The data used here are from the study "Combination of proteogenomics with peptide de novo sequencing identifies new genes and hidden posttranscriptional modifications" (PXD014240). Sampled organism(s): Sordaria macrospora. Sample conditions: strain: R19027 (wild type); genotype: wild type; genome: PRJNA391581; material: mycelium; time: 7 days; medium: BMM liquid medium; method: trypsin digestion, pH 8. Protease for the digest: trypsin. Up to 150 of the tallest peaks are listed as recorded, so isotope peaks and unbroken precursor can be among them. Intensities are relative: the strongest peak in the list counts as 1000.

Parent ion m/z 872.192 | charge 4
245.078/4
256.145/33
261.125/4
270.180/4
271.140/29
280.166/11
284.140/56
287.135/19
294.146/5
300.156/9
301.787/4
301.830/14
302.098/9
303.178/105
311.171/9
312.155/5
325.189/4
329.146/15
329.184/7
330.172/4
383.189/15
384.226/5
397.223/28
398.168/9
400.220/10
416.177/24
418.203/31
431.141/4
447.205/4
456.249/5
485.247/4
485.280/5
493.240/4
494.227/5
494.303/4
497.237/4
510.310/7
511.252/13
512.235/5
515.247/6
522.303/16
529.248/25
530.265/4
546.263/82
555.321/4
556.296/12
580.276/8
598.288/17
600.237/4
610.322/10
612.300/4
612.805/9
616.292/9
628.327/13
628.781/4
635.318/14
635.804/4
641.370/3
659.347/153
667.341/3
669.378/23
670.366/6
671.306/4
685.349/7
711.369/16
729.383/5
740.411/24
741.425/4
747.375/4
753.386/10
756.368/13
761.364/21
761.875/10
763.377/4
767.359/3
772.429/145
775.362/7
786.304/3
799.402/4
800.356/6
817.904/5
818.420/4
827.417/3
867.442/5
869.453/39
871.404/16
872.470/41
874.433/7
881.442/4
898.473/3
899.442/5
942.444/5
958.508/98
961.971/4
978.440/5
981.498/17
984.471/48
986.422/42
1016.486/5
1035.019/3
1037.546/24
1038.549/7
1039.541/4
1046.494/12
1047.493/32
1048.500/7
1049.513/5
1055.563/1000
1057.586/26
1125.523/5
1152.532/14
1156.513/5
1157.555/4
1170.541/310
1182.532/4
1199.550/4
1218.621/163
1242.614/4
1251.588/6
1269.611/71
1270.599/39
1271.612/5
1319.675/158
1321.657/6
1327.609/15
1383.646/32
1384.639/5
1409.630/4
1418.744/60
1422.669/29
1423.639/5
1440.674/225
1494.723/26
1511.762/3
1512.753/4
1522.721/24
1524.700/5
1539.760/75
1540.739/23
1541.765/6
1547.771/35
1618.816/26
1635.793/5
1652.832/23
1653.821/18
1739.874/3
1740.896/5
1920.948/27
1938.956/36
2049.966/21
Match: LASLHFAEDADVNGVLSQAEVTYPWLLQDGAR, 99%
Theoretical neutral mass: 3484.7263 Da
Matched intensity: 82%
Backbone bonds with an ion: 24 of 31
Source protein: ATP citrate synthase (acl2, A0A8S8ZNP2)
Protein positions: 42-73
Protein's organism: Sordaria macrospora
Precursor neutral mass: 3484.739 Da
Order taken from the database: L1-H5, A10-D11, G30-R32
Fragment matches:
| m/z | ion |
|---|---|
| 303.178 | y3 |
| 418.203 | y4 |
| 546.263 | y5 |
| 659.347 | y6 |
| 330.172 | y6(2+) |
| 772.429 | y7 |
| 958.508 | y8 |
| 1055.563 | y9 |
| 1218.621 | y10 |
| 1319.675 | y11 |
| 1418.744 | y12 |
| 1547.771 | y13 |
| 1618.816 | y14 |
| 522.303 | b5 |
| 669.378 | b6 |
| 740.411 | b7 |
| 869.453 | b8 |
| 984.471 | b9 |
| 1170.541 | b11 |
| 1269.611 | b12 |
| 635.318 | b12(2+) |
| 1383.646 | b13 |
| 1440.674 | b14 |
| 1539.760 | b15 |
| 1652.832 | b16 |
| 1739.874 | b17 |
| 1938.956 | b19 |
| 1037.546 | y9-H2O |
| 1242.614 | y23-H2O(2+) |
| 1152.532 | b11-H2O |
| 1251.588 | b12-H2O |
| 1422.669 | b14-H2O |
| 1423.639 | b14-NH3 |
| 1522.721 | b15-NH3 |
| 761.364 | b15-H2O(2+) |
| 1635.793 | b16-NH3 |
| 817.904 | b16-H2O(2+) |
| 1920.948 | b19-H2O |
| 2049.966 | b20-H2O |
| 245.078 | ED internal |
| 256.145 | PW-CO internal |
| 261.125 | YP internal |
| 270.180 | GVL internal |
| 271.140 | VNG internal |
| 284.140 | PW internal |
| 287.135 | SQA internal |
| 300.156 | AEV internal |
| 302.098 | DAD internal |
| 311.171 | LSQ-H2O internal |
| 329.146 | DVN internal |
| 329.184 | LSQ internal |
| 384.226 | NGVL internal |
| 397.223 | PWL internal |
| 400.220 | LSQA internal |
| 416.177 | SQAE internal |
| 431.141 | EDAD internal |
| 447.205 | YPW internal |
| 510.310 | PWLL internal |
| 1038.549 | y9-H2O iso1 |
| 1384.639 | b13 iso1 |
| 1653.821 | b16 iso1 |